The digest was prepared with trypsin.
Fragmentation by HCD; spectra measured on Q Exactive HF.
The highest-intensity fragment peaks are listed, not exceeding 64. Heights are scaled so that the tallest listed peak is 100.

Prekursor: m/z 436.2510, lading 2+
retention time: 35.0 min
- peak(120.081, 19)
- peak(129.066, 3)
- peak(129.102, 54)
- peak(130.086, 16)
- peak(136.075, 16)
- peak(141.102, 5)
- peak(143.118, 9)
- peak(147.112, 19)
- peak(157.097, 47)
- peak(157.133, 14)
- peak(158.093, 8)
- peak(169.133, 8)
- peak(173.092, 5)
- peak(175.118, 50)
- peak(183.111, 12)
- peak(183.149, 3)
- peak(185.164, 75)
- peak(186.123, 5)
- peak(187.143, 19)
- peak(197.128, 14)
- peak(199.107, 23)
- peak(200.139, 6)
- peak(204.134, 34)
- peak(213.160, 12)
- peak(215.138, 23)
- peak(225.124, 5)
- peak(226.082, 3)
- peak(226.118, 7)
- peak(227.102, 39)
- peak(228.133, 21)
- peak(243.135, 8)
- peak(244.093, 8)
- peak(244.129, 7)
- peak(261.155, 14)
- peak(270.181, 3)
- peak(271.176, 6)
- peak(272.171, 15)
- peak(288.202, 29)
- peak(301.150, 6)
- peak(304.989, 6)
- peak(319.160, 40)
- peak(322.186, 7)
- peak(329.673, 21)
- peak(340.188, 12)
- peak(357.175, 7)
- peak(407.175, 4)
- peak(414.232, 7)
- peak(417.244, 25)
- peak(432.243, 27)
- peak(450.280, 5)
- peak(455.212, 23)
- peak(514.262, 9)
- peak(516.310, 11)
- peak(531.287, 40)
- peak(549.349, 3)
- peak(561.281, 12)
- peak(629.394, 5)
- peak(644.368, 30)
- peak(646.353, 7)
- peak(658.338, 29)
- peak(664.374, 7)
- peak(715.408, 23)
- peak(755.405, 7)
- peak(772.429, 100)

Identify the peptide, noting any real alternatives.
VGALNELR (99%)

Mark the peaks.
772.429 y7 | 129.102 a2 | 175.118 y1 | 157.097 b2 | 531.287 y4 | 644.368 y5 | 288.202 y2 | 417.244 y3 | 215.138 internal EL-CO | 715.408 y6 | 228.133 b3 | 514.262 y4-NH3 | 158.093 y1-NH3 | 244.093 internal NE | 243.135 internal EL | 755.405 y7-NH3 | 357.175 internal LNE | 271.176 y2-NH3 | 200.139 a3 | 225.124 internal EL-H2O | 129.066 internal GA | 226.082 internal NE-H2O

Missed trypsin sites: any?
The peptide contains none.

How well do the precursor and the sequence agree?
Calculated m/z: 436.2534; error: -5.6 ppm.

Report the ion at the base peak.
m/z 772.429 is labelled y7, which refers to the last 7 residues (GALNELR), charge 1+.